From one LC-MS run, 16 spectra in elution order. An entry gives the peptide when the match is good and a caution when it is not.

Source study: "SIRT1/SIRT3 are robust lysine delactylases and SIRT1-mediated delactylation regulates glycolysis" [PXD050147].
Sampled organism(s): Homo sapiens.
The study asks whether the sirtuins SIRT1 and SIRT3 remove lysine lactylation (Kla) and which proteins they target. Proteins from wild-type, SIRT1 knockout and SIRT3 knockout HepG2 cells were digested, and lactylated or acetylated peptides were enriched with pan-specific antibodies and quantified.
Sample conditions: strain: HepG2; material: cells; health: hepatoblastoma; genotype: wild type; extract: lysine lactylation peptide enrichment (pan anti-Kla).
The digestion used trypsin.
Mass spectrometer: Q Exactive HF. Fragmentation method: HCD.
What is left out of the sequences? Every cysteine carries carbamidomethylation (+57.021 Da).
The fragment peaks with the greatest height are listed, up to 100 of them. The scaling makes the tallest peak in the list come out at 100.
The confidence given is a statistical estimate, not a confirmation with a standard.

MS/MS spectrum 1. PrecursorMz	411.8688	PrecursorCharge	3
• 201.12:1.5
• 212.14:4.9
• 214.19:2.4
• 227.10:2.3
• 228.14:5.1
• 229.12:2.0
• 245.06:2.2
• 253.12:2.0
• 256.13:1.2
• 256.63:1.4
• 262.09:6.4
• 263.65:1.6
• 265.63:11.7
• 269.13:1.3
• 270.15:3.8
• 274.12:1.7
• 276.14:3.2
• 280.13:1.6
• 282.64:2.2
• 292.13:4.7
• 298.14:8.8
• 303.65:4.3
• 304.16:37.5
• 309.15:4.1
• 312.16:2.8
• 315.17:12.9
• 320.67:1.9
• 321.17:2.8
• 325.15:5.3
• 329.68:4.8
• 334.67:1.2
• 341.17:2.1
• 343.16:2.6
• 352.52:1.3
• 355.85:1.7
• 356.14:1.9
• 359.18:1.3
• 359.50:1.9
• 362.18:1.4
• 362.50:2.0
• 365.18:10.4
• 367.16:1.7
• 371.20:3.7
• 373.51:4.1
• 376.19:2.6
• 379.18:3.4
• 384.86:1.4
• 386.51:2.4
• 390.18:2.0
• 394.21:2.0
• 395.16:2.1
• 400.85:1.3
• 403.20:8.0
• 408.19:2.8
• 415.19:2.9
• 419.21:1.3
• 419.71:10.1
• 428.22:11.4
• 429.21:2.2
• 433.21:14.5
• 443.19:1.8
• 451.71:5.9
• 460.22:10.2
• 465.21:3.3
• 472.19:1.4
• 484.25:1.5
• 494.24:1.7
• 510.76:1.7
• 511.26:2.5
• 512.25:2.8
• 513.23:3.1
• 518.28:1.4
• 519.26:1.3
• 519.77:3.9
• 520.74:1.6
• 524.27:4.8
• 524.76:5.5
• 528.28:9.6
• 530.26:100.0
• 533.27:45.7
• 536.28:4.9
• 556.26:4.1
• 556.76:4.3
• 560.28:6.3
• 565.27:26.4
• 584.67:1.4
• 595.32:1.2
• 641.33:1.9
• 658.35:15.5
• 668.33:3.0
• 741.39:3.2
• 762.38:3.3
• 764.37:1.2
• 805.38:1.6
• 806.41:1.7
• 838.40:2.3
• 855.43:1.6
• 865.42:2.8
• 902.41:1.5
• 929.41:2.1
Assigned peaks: 227.10: int. PE; 256.63: y4-H2O++; 262.09: int. NM(+15.99); 265.63: y4++; 276.14: int. M(+15.99)K; 298.14: b2-NH3; 304.16: y2; 315.17: b2; 320.67: y5-H2O++; 321.17: y5-NH3++; 329.68: y5++; 371.20: y6-CH4SO++; 390.18: int. NM(+15.99)K; 403.20: y6++; 415.19: y3-H2O; 428.22: y7-CH4SO++; 429.21: b3; 433.21: y3; 451.71: y7-NH3++; 460.22: y7++; 512.25: y4-H2O; 513.23: y4-NH3; 528.28: y8-CH4SO++; 530.26: y4; 560.28: y8++; 641.33: y5-NH3; 658.35: y5; 741.39: y6-CH4SO; 902.41: y7-NH3
Likeliest peptide: NK(+72.02)NM(+15.99)KPEER
P(correct): 90%
Molecular formula: C49H84N16O19S | Mass error: +2.1 ppm | Explained intensity: 54% | Protein match: RNA-binding protein 27 (RBM27, Q9P2N5) | Organism: Homo sapiens

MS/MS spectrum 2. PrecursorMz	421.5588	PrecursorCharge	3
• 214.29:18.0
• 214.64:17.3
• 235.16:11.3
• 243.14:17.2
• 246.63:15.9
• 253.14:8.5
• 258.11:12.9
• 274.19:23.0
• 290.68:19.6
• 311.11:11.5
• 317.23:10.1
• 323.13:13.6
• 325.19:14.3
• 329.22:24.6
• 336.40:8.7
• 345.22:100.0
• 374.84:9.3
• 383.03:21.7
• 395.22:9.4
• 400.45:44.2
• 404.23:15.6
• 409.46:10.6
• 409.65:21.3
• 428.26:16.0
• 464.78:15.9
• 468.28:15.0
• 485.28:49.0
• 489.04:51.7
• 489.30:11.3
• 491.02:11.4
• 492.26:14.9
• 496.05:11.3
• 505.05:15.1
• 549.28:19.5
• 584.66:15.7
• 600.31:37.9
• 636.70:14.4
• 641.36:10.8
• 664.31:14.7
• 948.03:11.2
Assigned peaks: 214.64: y4-CH4SO++; 246.63: y4++; 274.19: y2; 290.68: b5-H2O++; 329.22: b2; 345.22: y3; 428.26: y4-CH4SO; 485.28: y5-CH4SO; 492.26: y4; 549.28: y5; 600.31: y6-CH4SO; 664.31: y6
Likeliest peptide: K(+72.02)KPATDGM(+15.99)AVR via the M+1 peak
P(correct): 50%
Could also be: KK(+72.02)PATDGM(+15.99)AVR via the M+1 peak, 20%; none of these, 30%
Same sequence; the site is what is uncertain.

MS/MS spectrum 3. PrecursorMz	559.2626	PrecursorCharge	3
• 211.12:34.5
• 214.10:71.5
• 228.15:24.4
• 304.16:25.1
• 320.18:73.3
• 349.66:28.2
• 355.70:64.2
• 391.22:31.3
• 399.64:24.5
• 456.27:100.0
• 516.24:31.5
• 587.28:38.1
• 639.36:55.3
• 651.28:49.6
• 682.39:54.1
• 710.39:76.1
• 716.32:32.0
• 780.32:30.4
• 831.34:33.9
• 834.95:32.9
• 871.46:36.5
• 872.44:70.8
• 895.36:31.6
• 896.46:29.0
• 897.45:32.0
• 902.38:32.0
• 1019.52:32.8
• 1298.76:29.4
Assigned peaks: 211.12: b2-NH3; 228.15: b2; 304.16: y2; 320.18: b6++; 355.70: b7++; 391.22: b8++; 587.28: y5-CH4SO; 639.36: b6; 651.28: y5; 710.39: b7; 716.32: y6-CH4SO; 780.32: y6; 896.46: b9; 902.38: y8-CH4SO
Likeliest peptide: ARPGGK(+72.02)AADEAM(+15.99)EER
P(correct): 85%
Could also be: none of these, 15%
Molecular formula: C66H110N22O27S | Mass error: +1.7 ppm | Explained intensity: 49% | Protein match: tRNA (guanine(26)-N(2))-dimethyltransferase (TRMT1, Q9NXH9) | Organism: Homo sapiens

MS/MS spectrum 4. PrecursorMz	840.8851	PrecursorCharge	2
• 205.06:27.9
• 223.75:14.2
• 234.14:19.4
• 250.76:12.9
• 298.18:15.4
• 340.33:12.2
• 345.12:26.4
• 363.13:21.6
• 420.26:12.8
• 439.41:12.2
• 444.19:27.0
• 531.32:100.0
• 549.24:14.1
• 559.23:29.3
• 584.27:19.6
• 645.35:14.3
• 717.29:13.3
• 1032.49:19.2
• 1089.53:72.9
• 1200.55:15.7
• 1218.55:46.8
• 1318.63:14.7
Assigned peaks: 205.06: b2; 234.14: y2; 298.18: int. PK(+72.02); 345.12: b4-H2O; 363.13: b4; 444.19: b5-H2O; 531.32: y4; 584.27: b7-CH4SO; 645.35: y5; 1032.49: y9; 1089.53: y10; 1200.55: y11-H2O; 1218.55: y11
Likeliest peptide: GM(+15.99)GTVEGGDQSNPK(+72.02)SK via the M+1 peak
P(correct): 90%
Molecular formula: C66H110N20O29S | Explained intensity: 76% | Protein match: Treacle protein (TCOF1, Q13428) | Organism: Homo sapiens

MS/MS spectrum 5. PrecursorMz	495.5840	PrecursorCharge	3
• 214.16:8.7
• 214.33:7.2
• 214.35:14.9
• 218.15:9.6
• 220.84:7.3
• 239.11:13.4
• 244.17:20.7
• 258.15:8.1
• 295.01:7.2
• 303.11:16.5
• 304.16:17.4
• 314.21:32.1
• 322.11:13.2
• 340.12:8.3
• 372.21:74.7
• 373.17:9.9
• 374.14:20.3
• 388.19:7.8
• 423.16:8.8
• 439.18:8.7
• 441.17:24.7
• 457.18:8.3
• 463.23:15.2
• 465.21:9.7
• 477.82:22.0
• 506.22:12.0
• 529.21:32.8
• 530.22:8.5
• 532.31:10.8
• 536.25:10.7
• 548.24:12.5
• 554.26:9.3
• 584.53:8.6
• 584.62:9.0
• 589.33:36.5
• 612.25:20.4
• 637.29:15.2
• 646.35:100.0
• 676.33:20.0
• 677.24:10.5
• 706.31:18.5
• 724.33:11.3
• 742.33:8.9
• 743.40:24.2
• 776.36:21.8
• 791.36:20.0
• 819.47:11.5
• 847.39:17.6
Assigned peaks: 218.15: y2; 239.11: int. HT; 258.15: y5-NH3++; 322.11: b3-H2O; 340.12: b3; 372.21: y8++; 423.16: b4-H2O; 441.17: b4; 532.31: y5; 536.25: b5-H2O; 554.26: b5; 589.33: y6; 637.29: b6-H2O; 646.35: y7; 724.33: b7-H2O; 742.33: b7; 743.40: y8
Likeliest peptide: SDHTLTSPGGGGK(+72.02)AK
P(correct): 90%
Molecular formula: C61H101N19O24 | Mass error: +2.3 ppm | Explained intensity: 46% | Protein match: Nuclear receptor corepressor 2 (NCOR2, Q9Y618) | Organism: Homo sapiens

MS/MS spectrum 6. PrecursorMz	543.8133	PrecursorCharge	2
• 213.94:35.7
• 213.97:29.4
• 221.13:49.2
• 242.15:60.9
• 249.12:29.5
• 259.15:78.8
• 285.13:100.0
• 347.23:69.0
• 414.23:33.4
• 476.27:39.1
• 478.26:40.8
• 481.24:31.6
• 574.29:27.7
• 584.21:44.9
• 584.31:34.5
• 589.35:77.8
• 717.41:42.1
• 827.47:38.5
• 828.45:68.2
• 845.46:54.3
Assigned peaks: 242.15: b2; 347.23: y2; 414.23: y6-H2O++; 476.27: y3; 478.26: y7-H2O++; 481.24: b4-NH3; 589.35: y4; 717.41: y5; 827.47: y6-H2O; 828.45: y6-NH3; 845.46: y6
Likeliest peptide: LQQQLEK(+72.02)K
P(correct): 85%
Could also be: LQQQLEKK(+72.02), 5%
Same sequence; the site is what is uncertain.
Molecular formula: C47H83N13O16 | Mass error: +3.7 ppm | Explained intensity: 56% | Protein match: tRNA (guanine-N(7)-)-methyltransferase non-catalytic subunit WDR4 (WDR4, P57081) | Organism: Homo sapiens

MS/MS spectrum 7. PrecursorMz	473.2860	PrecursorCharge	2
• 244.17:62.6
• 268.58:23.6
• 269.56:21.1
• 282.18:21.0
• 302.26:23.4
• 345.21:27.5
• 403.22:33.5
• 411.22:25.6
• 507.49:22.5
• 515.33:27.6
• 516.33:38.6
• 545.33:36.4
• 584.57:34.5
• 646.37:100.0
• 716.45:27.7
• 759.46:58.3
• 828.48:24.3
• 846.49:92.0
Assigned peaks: 244.17: y2; 282.18: b3-H2O; 345.21: y3; 403.22: int. TK(+72.02)T; 545.33: y4; 646.37: y5; 759.46: y6; 828.48: y7-H2O; 846.49: y7
Likeliest peptide: VSLTK(+72.02)TPK
P(correct): 90%
Molecular formula: C42H76N10O14 | Mass error: +3.4 ppm | Explained intensity: 65% | Protein match: Ankyrin repeat domain-containing protein 11 (ANKRD11, Q6UB99) | Organism: Homo sapiens

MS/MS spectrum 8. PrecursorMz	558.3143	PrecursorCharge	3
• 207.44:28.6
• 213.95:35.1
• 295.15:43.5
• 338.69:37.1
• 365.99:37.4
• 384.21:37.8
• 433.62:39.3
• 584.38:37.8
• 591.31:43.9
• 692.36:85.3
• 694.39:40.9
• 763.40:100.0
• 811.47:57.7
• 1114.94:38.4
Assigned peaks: 591.31: y4; 692.36: y5; 694.39: b7-H2O; 763.40: y6; 811.47: b8
Likeliest peptide: KPALQSSVVATSK(+72.02)ER
P(correct): 40%
Could also be: none of these, 60%

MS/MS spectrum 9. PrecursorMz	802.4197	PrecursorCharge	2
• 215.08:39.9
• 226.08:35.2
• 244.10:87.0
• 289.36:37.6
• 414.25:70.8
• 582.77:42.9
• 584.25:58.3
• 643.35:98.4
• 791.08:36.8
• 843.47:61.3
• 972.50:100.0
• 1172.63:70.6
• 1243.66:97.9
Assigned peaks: 244.10: b3-H2O; 414.25: y4; 643.35: y7; 843.47: y8; 972.50: y9; 1172.63: y11; 1243.66: y12
Likeliest peptide: SSSVASLEK(+72.02)GTAPAAR
P(correct): 40%
Could also be: none of these, 60%

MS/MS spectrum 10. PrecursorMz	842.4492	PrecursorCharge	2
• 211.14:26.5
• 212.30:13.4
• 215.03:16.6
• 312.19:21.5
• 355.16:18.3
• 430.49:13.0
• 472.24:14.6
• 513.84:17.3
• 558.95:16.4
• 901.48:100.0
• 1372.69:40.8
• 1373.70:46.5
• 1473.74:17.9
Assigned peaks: 211.14: b2; 312.19: b3; 472.24: int. PTSSV; 901.48: y7; 1372.69: y12; 1373.70: y12 isotope; 1473.74: y13
Likeliest peptide: LPTPTSSVPAQK(+72.02)TER
P(correct): 35%
Could also be: none of these, 65%

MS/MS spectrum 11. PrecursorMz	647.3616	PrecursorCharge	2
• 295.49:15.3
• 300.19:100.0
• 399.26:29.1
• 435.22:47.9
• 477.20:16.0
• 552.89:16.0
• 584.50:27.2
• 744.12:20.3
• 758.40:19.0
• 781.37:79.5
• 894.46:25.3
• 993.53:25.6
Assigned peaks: 300.19: b2; 399.26: b3; 477.20: int. PTYD; 781.37: y7; 894.46: y8; 993.53: y9
Likeliest peptide: VK(+72.02)VLPTYDASK via the M+1 peak
P(correct): 40%
Could also be: none of these, 60%

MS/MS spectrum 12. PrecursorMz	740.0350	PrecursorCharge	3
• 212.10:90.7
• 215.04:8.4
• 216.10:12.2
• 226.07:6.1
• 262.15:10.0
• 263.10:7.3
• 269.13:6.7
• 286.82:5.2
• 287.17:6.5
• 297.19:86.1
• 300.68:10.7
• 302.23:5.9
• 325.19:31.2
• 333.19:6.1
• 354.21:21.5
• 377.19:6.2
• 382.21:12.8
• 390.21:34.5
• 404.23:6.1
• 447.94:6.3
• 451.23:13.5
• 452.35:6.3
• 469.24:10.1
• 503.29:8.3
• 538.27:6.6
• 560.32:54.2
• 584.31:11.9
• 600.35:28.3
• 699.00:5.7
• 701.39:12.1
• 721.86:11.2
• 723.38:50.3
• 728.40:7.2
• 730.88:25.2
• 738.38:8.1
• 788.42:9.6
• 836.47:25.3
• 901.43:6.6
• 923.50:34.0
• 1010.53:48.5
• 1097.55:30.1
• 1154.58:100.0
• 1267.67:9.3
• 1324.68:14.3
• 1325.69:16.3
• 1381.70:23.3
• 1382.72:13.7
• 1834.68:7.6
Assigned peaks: 216.10: b2; 300.68: y5++; 404.23: y3; 503.29: y4; 600.35: y5; 701.39: y6; 788.42: y7
Likeliest peptide: TNPPGGK(+72.02)GSGIFDESTPVQTR via the M+1 peak
P(correct): 40%
Could also be: none of these, 60%

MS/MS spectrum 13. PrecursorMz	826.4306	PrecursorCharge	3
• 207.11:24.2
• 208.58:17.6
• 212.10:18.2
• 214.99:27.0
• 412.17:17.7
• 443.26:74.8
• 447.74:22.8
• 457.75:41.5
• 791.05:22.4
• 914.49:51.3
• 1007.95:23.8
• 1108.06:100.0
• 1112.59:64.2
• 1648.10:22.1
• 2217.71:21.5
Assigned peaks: 207.11: a2; 443.26: y4; 457.75: y9++; 914.49: y9; 1112.59: y11
Likeliest peptide: SFDANGASTLSK(+72.02)LPTPTSSVPAQK via the M+1 peak
P(correct): 35%
Could also be: none of these, 65%

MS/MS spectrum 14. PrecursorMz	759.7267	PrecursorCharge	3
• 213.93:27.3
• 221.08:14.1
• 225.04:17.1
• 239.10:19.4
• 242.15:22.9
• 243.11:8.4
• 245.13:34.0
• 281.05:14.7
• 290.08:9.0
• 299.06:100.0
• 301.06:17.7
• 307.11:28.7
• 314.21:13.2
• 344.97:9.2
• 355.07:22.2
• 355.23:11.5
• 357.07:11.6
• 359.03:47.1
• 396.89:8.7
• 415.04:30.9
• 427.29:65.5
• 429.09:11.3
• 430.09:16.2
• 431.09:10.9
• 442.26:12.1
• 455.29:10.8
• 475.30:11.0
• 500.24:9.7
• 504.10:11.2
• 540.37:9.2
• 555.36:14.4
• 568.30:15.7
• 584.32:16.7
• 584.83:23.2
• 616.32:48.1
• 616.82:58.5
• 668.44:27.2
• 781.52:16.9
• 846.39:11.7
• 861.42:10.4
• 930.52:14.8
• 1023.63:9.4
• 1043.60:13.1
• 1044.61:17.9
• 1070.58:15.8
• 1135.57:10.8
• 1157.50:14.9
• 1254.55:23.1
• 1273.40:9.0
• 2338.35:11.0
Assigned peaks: 290.08: y2-NH3; 307.11: y2; 355.23: int. LQL; 427.29: b3; 442.26: int. K(+72.02)LQ; 455.29: b7++; 540.37: b4; 668.44: b5; 781.52: b6; 1023.63: b8; 1157.50: y12; 1254.55: y13
Likeliest peptide: LLK(+72.02)LQLQNPPAIHGSGSGSCQ
P(correct): 40%
Could also be: none of these, 60%

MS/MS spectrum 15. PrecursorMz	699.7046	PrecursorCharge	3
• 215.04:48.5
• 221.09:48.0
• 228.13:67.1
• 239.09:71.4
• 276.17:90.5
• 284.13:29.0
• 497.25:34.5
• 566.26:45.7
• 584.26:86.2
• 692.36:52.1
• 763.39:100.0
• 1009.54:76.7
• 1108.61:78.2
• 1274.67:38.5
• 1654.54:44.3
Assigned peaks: 228.13: b2; 276.17: y2; 566.26: int. PADAPN; 692.36: y5; 763.39: y6; 1009.54: y8; 1108.61: y9
Likeliest peptide: LNPADAPNPVVFVATK(+72.02)DTR
P(correct): 40%
Could also be: none of these, 60%

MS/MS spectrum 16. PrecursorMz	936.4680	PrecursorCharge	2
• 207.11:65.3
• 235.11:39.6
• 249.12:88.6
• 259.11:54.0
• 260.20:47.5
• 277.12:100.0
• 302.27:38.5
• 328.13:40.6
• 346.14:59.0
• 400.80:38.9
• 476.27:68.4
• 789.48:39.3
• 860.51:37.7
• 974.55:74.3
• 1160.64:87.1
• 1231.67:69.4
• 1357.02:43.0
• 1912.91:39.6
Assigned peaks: 207.11: int. FS-CO; 235.11: int. FS; 249.12: a2; 259.11: b2-H2O; 260.20: y2; 277.12: b2; 346.14: b3-H2O; 476.27: y4; 789.48: y6; 860.51: y7; 974.55: y8; 1160.64: y9; 1231.67: y10
Likeliest peptide: EFSFEAWNAK(+72.02)ITDLK via the M+1 peak
P(correct): 90%
Molecular formula: C87H127N19O27 | Explained intensity: 81% | Protein match: General transcription factor II-I (GTF2I, P78347) | Organism: Homo sapiens